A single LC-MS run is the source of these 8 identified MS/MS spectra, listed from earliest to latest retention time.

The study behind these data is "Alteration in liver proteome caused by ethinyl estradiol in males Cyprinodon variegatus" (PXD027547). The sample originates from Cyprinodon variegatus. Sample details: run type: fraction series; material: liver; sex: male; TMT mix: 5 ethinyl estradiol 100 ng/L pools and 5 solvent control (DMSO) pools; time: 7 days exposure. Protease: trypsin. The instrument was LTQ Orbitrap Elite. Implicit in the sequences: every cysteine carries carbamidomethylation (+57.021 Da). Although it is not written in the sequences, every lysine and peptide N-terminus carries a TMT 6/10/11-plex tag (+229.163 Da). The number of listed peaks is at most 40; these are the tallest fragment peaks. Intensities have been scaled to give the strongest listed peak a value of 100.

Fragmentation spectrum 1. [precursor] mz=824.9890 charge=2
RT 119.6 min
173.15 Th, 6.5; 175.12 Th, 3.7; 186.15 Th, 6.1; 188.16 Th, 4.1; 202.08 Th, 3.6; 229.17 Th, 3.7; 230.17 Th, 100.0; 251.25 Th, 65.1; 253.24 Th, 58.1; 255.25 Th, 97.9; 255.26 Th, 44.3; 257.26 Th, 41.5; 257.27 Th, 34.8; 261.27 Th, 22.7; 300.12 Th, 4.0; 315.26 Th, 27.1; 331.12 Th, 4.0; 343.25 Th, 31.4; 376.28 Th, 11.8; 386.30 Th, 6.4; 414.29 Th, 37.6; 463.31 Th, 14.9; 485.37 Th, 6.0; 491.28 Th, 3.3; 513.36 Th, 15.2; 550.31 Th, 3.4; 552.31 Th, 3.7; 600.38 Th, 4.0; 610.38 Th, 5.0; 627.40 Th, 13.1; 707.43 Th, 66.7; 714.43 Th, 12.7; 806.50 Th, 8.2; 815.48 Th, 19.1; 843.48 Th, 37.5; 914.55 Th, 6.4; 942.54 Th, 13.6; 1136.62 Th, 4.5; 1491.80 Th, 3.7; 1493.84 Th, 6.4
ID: IAVNSEVPFSK, probability 99%
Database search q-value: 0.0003
Protein: Large ribosomal subunit protein eL22 (A0A3Q2D5Z8)
Organism: Cyprinodon variegatus
Assigned peaks:
173.15 Th, 6.5 <?>; 175.12 Th, 3.7 <?>; 186.15 Th, 6.1 <?>; 188.16 Th, 4.1 <?>; 202.08 Th, 3.6 <?>; 229.17 Th, 3.7 <?>; 230.17 Th, 100.0 <whole tag>; 251.25 Th, 65.1 <?>; 253.24 Th, 58.1 <?>; 255.25 Th, 97.9 <?>; 255.26 Th, 44.3 <?>; 257.26 Th, 41.5 <?>; 257.27 Th, 34.8 <?>; 261.27 Th, 22.7 <?>; 300.12 Th, 4.0 <?>; 315.26 Th, 27.1 <a1>; 331.12 Th, 4.0 <internal NSE>; 343.25 Th, 31.4 <b1>; 376.28 Th, 11.8 <y1>; 386.30 Th, 6.4 <a2>; 414.29 Th, 37.6 <b2>; 463.31 Th, 14.9 <y2>; 485.37 Th, 6.0 <a3>; 491.28 Th, 3.3 <?>; 513.36 Th, 15.2 <b3>; 550.31 Th, 3.4 <?>; 552.31 Th, 3.7 <?>; 600.38 Th, 4.0 <?>; 610.38 Th, 5.0 <y3>; 627.40 Th, 13.1 <b4>; 707.43 Th, 66.7 <y4>; 714.43 Th, 12.7 <b5>; 806.50 Th, 8.2 <y5>; 815.48 Th, 19.1 <a6>; 843.48 Th, 37.5 <b6>; 914.55 Th, 6.4 <a7>; 942.54 Th, 13.6 <b7>; 1136.62 Th, 4.5 <y8>; 1491.80 Th, 3.7 <?>; 1493.84 Th, 6.4 <?>

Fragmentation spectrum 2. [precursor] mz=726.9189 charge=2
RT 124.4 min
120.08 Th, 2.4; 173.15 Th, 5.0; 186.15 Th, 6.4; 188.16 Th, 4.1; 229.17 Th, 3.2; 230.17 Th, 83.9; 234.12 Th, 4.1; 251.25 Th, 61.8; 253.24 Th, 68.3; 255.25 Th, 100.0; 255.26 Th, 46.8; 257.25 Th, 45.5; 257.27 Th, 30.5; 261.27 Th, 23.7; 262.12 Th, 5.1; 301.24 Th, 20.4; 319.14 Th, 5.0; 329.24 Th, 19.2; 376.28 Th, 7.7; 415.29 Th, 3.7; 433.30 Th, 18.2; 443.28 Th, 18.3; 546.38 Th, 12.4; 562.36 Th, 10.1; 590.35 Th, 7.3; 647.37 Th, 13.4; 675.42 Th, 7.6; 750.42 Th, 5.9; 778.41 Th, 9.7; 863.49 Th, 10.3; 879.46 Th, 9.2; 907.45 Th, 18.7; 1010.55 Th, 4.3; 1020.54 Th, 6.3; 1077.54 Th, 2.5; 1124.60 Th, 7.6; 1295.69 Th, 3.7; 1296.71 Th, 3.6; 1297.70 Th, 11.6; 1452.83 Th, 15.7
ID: VNFGMEIGK, probability 99%
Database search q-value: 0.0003
Assigned peaks:
120.08 Th, 2.4 <imm(F)>; 173.15 Th, 5.0 <?>; 186.15 Th, 6.4 <?>; 188.16 Th, 4.1 <?>; 229.17 Th, 3.2 <?>; 230.17 Th, 83.9 <whole tag>; 234.12 Th, 4.1 <?>; 251.25 Th, 61.8 <?>; 253.24 Th, 68.3 <?>; 255.25 Th, 100.0 <?>; 255.26 Th, 46.8 <?>; 257.25 Th, 45.5 <?>; 257.27 Th, 30.5 <?>; 261.27 Th, 23.7 <?>; 262.12 Th, 5.1 <?>; 301.24 Th, 20.4 <a1>; 319.14 Th, 5.0 <internal NFG>; 329.24 Th, 19.2 <b1>; 376.28 Th, 7.7 <y1>; 415.29 Th, 3.7 <a2>; 433.30 Th, 18.2 <y2>; 443.28 Th, 18.3 <b2>; 546.38 Th, 12.4 <y3>; 562.36 Th, 10.1 <a3>; 590.35 Th, 7.3 <b3>; 647.37 Th, 13.4 <b4>; 675.42 Th, 7.6 <y4>; 750.42 Th, 5.9 <a5>; 778.41 Th, 9.7 <b5>; 863.49 Th, 10.3 <y6>; 879.46 Th, 9.2 <a6>; 907.45 Th, 18.7 <b6>; 1010.55 Th, 4.3 <y7>; 1020.54 Th, 6.3 <b7>; 1077.54 Th, 2.5 <?>; 1124.60 Th, 7.6 <y8>; 1295.69 Th, 3.7 <?>; 1296.71 Th, 3.6 <?>; 1297.70 Th, 11.6 <?>; 1452.83 Th, 15.7 <p>

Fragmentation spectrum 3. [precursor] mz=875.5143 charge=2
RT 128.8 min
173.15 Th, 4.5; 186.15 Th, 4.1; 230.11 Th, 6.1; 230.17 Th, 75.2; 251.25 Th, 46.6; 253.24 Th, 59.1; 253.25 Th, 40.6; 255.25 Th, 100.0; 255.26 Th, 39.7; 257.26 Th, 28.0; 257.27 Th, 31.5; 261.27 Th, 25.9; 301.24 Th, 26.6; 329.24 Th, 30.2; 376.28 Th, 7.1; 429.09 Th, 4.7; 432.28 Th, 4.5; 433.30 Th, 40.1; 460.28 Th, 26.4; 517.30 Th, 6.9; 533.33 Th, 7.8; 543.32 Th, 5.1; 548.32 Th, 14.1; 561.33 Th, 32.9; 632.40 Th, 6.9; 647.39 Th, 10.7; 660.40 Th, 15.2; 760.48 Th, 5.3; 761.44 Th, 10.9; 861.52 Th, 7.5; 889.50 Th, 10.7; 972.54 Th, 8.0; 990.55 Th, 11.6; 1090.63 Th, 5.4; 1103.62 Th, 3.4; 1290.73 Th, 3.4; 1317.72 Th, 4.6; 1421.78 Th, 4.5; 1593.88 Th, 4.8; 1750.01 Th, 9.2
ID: VMTVTQTLVDGK, probability 99%
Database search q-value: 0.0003
Protein: Keratin 18a, tandem duplicate 1 (A0A3Q2DAG1)
Organism: Cyprinodon variegatus
Assigned peaks:
173.15 Th, 4.5 <?>; 186.15 Th, 4.1 <?>; 230.11 Th, 6.1 <?>; 230.17 Th, 75.2 <whole tag>; 251.25 Th, 46.6 <?>; 253.24 Th, 59.1 <?>; 253.25 Th, 40.6 <?>; 255.25 Th, 100.0 <?>; 255.26 Th, 39.7 <?>; 257.26 Th, 28.0 <?>; 257.27 Th, 31.5 <?>; 261.27 Th, 25.9 <?>; 301.24 Th, 26.6 <a1>; 329.24 Th, 30.2 <b1>; 376.28 Th, 7.1 <y1>; 429.09 Th, 4.7 <?>; 432.28 Th, 4.5 <a2>; 433.30 Th, 40.1 <y2>; 460.28 Th, 26.4 <b2>; 517.30 Th, 6.9 <?>; 533.33 Th, 7.8 <a3>; 543.32 Th, 5.1 <b3-H2O>; 548.32 Th, 14.1 <y3>; 561.33 Th, 32.9 <b3>; 632.40 Th, 6.9 <a4>; 647.39 Th, 10.7 <y4>; 660.40 Th, 15.2 <b4>; 760.48 Th, 5.3 <y5>; 761.44 Th, 10.9 <b5>; 861.52 Th, 7.5 <y6>; 889.50 Th, 10.7 <b6>; 972.54 Th, 8.0 <b7-H2O>; 990.55 Th, 11.6 <b7>; 1090.63 Th, 5.4 <y8>; 1103.62 Th, 3.4 <?>; 1290.73 Th, 3.4 <?>; 1317.72 Th, 4.6 <b10>; 1421.78 Th, 4.5 <y11>; 1593.88 Th, 4.8 <?>; 1750.01 Th, 9.2 <p>

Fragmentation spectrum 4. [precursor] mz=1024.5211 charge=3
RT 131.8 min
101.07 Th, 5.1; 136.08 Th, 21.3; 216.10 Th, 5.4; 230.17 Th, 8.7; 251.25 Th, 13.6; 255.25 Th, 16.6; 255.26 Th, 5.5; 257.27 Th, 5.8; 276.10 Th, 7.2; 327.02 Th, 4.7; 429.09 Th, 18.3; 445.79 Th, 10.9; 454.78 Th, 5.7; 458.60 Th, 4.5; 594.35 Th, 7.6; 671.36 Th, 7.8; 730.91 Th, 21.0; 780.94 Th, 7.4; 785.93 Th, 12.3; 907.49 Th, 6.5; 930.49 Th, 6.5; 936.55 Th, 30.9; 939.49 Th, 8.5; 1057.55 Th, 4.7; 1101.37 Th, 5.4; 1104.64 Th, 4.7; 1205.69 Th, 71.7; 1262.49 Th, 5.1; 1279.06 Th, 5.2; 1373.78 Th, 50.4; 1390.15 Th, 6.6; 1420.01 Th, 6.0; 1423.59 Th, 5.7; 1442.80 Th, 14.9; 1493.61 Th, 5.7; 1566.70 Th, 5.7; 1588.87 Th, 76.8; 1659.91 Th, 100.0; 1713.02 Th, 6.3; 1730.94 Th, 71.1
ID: GEYKPATPASQAAM[+15.9949]QSLYTASYVY, probability 90%
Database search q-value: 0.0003
Assigned peaks:
101.07 Th, 5.1 <imm(Q)>; 136.08 Th, 21.3 <imm(Y)>; 216.10 Th, 5.4 <internal SQ>; 230.17 Th, 8.7 <whole tag>; 251.25 Th, 13.6 <?>; 255.25 Th, 16.6 <?>; 255.26 Th, 5.5 <?>; 257.27 Th, 5.8 <?>; 276.10 Th, 7.2 <internal M[+15.9949]Q>; 327.02 Th, 4.7 <?>; 429.09 Th, 18.3 <?>; 445.79 Th, 10.9 <?>; 454.78 Th, 5.7 <?>; 458.60 Th, 4.5 <?>; 594.35 Th, 7.6 <b7-H2O++>; 671.36 Th, 7.8 <?>; 730.91 Th, 21.0 <b10++>; 780.94 Th, 7.4 <?>; 785.93 Th, 12.3 <b11-H2O++>; 907.49 Th, 6.5 <?>; 930.49 Th, 6.5 <b14-H2O++>; 936.55 Th, 30.9 <b4>; 939.49 Th, 8.5 <b14++>; 1057.55 Th, 4.7 <?>; 1101.37 Th, 5.4 <?>; 1104.64 Th, 4.7 <b6>; 1205.69 Th, 71.7 <b7>; 1262.49 Th, 5.1 <?>; 1279.06 Th, 5.2 <?>; 1373.78 Th, 50.4 <b9>; 1390.15 Th, 6.6 <?>; 1420.01 Th, 6.0 <?>; 1423.59 Th, 5.7 <?>; 1442.80 Th, 14.9 <b10-H2O>; 1493.61 Th, 5.7 <?>; 1566.70 Th, 5.7 <?>; 1588.87 Th, 76.8 <b11>; 1659.91 Th, 100.0 <b12>; 1713.02 Th, 6.3 <?>; 1730.94 Th, 71.1 <b13>

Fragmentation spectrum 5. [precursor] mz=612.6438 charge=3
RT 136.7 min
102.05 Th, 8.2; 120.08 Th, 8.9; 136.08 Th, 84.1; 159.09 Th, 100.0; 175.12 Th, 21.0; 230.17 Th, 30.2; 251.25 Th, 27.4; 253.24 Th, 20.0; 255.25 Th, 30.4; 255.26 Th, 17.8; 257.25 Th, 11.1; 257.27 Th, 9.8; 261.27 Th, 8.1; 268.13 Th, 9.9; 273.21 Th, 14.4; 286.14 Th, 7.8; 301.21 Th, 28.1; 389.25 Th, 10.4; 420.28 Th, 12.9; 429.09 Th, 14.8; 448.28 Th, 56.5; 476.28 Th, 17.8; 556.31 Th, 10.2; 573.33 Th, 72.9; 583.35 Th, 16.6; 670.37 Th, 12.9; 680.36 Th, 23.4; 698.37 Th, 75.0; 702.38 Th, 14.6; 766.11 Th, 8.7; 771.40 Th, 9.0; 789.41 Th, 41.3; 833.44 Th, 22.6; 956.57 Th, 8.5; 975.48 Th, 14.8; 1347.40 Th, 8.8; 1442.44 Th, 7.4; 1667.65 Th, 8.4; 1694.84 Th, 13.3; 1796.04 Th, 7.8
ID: AFYSYWSEPSTIR, probability 99%
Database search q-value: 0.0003
Protein: Microsomal triglyceride transfer protein (A0A3Q2CVG4)
Organism: Cyprinodon variegatus
Assigned peaks:
102.05 Th, 8.2 <imm(E)>; 120.08 Th, 8.9 <imm(F)>; 136.08 Th, 84.1 <imm(Y)>; 159.09 Th, 100.0 <imm(W)>; 175.12 Th, 21.0 <y1>; 230.17 Th, 30.2 <whole tag>; 251.25 Th, 27.4 <?>; 253.24 Th, 20.0 <?>; 255.25 Th, 30.4 <?>; 255.26 Th, 17.8 <?>; 257.25 Th, 11.1 <?>; 257.27 Th, 9.8 <?>; 261.27 Th, 8.1 <?>; 268.13 Th, 9.9 <internal PST-H2O>; 273.21 Th, 14.4 <a1>; 286.14 Th, 7.8 <internal PST>; 301.21 Th, 28.1 <b1>; 389.25 Th, 10.4 <y3>; 420.28 Th, 12.9 <a2>; 429.09 Th, 14.8 <?>; 448.28 Th, 56.5 <b2>; 476.28 Th, 17.8 <y4>; 556.31 Th, 10.2 <y5-NH3>; 573.33 Th, 72.9 <y5>; 583.35 Th, 16.6 <a3>; 670.37 Th, 12.9 <a4>; 680.36 Th, 23.4 <b4-H2O>; 698.37 Th, 75.0 <b4>; 702.38 Th, 14.6 <y6>; 766.11 Th, 8.7 <?>; 771.40 Th, 9.0 <y7-H2O>; 789.41 Th, 41.3 <y7>; 833.44 Th, 22.6 <?>; 956.57 Th, 8.5 <?>; 975.48 Th, 14.8 <y8>; 1347.40 Th, 8.8 <?>; 1442.44 Th, 7.4 <?>; 1667.65 Th, 8.4 <?>; 1694.84 Th, 13.3 <?>; 1796.04 Th, 7.8 <?>

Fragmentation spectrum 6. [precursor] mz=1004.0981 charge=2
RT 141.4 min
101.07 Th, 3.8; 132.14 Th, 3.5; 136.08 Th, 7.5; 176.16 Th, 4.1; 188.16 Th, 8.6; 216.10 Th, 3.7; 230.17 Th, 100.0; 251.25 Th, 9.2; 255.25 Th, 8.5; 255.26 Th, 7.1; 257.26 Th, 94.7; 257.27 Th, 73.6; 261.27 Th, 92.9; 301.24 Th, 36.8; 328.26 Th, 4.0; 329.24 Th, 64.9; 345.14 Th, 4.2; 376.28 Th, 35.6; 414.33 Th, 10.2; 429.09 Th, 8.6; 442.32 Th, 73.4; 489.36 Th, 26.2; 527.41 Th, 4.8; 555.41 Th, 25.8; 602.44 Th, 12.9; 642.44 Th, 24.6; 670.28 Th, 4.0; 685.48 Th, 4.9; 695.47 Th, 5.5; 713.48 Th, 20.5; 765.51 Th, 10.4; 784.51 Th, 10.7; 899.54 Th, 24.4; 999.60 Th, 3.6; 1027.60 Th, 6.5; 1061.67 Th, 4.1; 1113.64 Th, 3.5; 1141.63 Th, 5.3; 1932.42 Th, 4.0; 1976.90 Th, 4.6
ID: VLISAADQNTYILK, probability 99%
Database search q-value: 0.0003
Protein: Vitellogenin domain-containing protein (A0A3Q2FF28)
Organism: Cyprinodon variegatus
Assigned peaks:
101.07 Th, 3.8 <imm(Q)>; 132.14 Th, 3.5 <?>; 136.08 Th, 7.5 <imm(Y)>; 176.16 Th, 4.1 <?>; 188.16 Th, 8.6 <?>; 216.10 Th, 3.7 <internal NT>; 230.17 Th, 100.0 <whole tag>; 251.25 Th, 9.2 <?>; 255.25 Th, 8.5 <?>; 255.26 Th, 7.1 <?>; 257.26 Th, 94.7 <?>; 257.27 Th, 73.6 <?>; 261.27 Th, 92.9 <?>; 301.24 Th, 36.8 <a1>; 328.26 Th, 4.0 <?>; 329.24 Th, 64.9 <b1>; 345.14 Th, 4.2 <internal SAAD>; 376.28 Th, 35.6 <y1>; 414.33 Th, 10.2 <a2>; 429.09 Th, 8.6 <?>; 442.32 Th, 73.4 <b2>; 489.36 Th, 26.2 <y2>; 527.41 Th, 4.8 <a3>; 555.41 Th, 25.8 <b3>; 602.44 Th, 12.9 <y3>; 642.44 Th, 24.6 <b4>; 670.28 Th, 4.0 <?>; 685.48 Th, 4.9 <a5>; 695.47 Th, 5.5 <b5-H2O>; 713.48 Th, 20.5 <b5>; 765.51 Th, 10.4 <y4>; 784.51 Th, 10.7 <b6>; 899.54 Th, 24.4 <b7>; 999.60 Th, 3.6 <?>; 1027.60 Th, 6.5 <b8>; 1061.67 Th, 4.1 <?>; 1113.64 Th, 3.5 <a9>; 1141.63 Th, 5.3 <b9>; 1932.42 Th, 4.0 <?>; 1976.90 Th, 4.6 <?>

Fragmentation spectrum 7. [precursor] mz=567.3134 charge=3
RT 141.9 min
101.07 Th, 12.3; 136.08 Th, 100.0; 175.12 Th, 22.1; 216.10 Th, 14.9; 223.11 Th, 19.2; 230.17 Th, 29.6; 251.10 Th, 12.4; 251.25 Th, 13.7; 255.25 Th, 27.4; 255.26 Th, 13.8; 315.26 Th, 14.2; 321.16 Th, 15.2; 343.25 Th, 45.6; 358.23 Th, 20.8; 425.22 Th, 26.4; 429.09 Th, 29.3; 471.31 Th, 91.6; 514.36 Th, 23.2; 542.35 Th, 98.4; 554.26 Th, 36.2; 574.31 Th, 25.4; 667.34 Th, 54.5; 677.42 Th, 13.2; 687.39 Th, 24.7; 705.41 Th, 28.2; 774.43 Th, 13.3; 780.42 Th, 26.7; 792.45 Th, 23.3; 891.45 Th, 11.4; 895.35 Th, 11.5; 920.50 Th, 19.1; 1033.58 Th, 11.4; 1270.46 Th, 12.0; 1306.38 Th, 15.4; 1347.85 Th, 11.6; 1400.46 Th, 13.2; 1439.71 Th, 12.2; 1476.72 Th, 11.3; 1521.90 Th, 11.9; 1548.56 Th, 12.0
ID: IQAYSQLLESYR, probability 99%
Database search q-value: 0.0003
Assigned peaks:
101.07 Th, 12.3 <imm(Q)>; 136.08 Th, 100.0 <imm(Y)>; 175.12 Th, 22.1 <y1>; 216.10 Th, 14.9 <internal SQ>; 223.11 Th, 19.2 <internal YS-CO>; 230.17 Th, 29.6 <whole tag>; 251.10 Th, 12.4 <internal YS>; 251.25 Th, 13.7 <?>; 255.25 Th, 27.4 <?>; 255.26 Th, 13.8 <?>; 315.26 Th, 14.2 <a1>; 321.16 Th, 15.2 <y2-NH3>; 343.25 Th, 45.6 <b1>; 358.23 Th, 20.8 <?>; 425.22 Th, 26.4 <y3>; 429.09 Th, 29.3 <?>; 471.31 Th, 91.6 <b2>; 514.36 Th, 23.2 <a3>; 542.35 Th, 98.4 <b3>; 554.26 Th, 36.2 <y4>; 574.31 Th, 25.4 <?>; 667.34 Th, 54.5 <y5>; 677.42 Th, 13.2 <a4>; 687.39 Th, 24.7 <?>; 705.41 Th, 28.2 <b4>; 774.43 Th, 13.3 <b5-H2O>; 780.42 Th, 26.7 <y6>; 792.45 Th, 23.3 <b5>; 891.45 Th, 11.4 <y7-NH3>; 895.35 Th, 11.5 <?>; 920.50 Th, 19.1 <b6>; 1033.58 Th, 11.4 <b7>; 1270.46 Th, 12.0 <?>; 1306.38 Th, 15.4 <?>; 1347.85 Th, 11.6 <?>; 1400.46 Th, 13.2 <?>; 1439.71 Th, 12.2 <?>; 1476.72 Th, 11.3 <?>; 1521.90 Th, 11.9 <?>; 1548.56 Th, 12.0 <?>

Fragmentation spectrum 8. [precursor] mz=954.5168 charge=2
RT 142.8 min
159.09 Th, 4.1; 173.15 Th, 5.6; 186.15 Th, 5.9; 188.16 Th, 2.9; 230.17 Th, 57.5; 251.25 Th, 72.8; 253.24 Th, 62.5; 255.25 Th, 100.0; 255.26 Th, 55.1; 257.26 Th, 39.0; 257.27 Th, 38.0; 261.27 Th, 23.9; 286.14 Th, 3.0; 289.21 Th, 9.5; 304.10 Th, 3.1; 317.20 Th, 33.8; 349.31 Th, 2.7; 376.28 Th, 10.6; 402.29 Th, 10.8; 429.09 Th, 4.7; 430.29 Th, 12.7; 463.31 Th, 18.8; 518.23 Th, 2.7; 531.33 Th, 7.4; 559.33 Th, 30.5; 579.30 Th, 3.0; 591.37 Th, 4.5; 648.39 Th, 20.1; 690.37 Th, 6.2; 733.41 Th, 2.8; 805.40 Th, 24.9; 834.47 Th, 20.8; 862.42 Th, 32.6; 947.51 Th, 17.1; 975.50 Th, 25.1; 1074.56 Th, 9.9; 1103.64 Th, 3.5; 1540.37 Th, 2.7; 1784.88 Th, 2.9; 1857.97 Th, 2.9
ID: SIEMDGLVWGQSK, probability 99%
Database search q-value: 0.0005
Protein: Elongation factor 1-beta (A0A3Q2EGB0)
Organism: Cyprinodon variegatus
Assigned peaks:
159.09 Th, 4.1 <imm(W)>; 173.15 Th, 5.6 <?>; 186.15 Th, 5.9 <?>; 188.16 Th, 2.9 <?>; 230.17 Th, 57.5 <whole tag>; 251.25 Th, 72.8 <?>; 253.24 Th, 62.5 <?>; 255.25 Th, 100.0 <?>; 255.26 Th, 55.1 <?>; 257.26 Th, 39.0 <?>; 257.27 Th, 38.0 <?>; 261.27 Th, 23.9 <?>; 286.14 Th, 3.0 <internal DGL>; 289.21 Th, 9.5 <a1>; 304.10 Th, 3.1 <internal MDG>; 317.20 Th, 33.8 <b1>; 349.31 Th, 2.7 <?>; 376.28 Th, 10.6 <y1>; 402.29 Th, 10.8 <a2>; 429.09 Th, 4.7 <?>; 430.29 Th, 12.7 <b2>; 463.31 Th, 18.8 <y2>; 518.23 Th, 2.7 <?>; 531.33 Th, 7.4 <a3>; 559.33 Th, 30.5 <b3>; 579.30 Th, 3.0 <?>; 591.37 Th, 4.5 <y3>; 648.39 Th, 20.1 <y4>; 690.37 Th, 6.2 <b4>; 733.41 Th, 2.8 <?>; 805.40 Th, 24.9 <b5>; 834.47 Th, 20.8 <y5>; 862.42 Th, 32.6 <b6>; 947.51 Th, 17.1 <a7>; 975.50 Th, 25.1 <b7>; 1074.56 Th, 9.9 <b8>; 1103.64 Th, 3.5 <y8>; 1540.37 Th, 2.7 <?>; 1784.88 Th, 2.9 <?>; 1857.97 Th, 2.9 <?>